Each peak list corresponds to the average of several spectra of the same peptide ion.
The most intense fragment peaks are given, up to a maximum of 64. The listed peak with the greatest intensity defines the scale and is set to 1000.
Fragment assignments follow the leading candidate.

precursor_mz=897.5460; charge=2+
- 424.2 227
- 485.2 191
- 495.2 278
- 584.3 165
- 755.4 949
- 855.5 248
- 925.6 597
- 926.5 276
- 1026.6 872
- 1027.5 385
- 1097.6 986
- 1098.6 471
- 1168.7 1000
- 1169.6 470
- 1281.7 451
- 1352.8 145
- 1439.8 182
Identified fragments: 755.4 [y7], 925.6 [y9], 1026.6 [y10], 1097.6 [y11], 1168.7 [y12], 1281.7 [y13], 1352.8 [y14], 1439.8 [y15], 424.2 [b5-H2O], 495.2 [b6-H2O], 485.2 [a6], 926.5 [y9 13C], 1027.5 [y10 13C], 1098.6 [y11 13C], 1169.6 [y12 13C]
Peptide matches:
  VAIASALAATAVPSLVLAR, probability 90%
Chemical formula: C81H144N22O23; Calculated monoisotopic mass: 1793.0775 Da; Matched intensity: 95%; Bonds covered: 8 of 18

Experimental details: In terms of species, the sample is from Zea mays. The method of fragmentation was HCD. Fragments were measured at unit resolution, so match them within 0.5 m/z.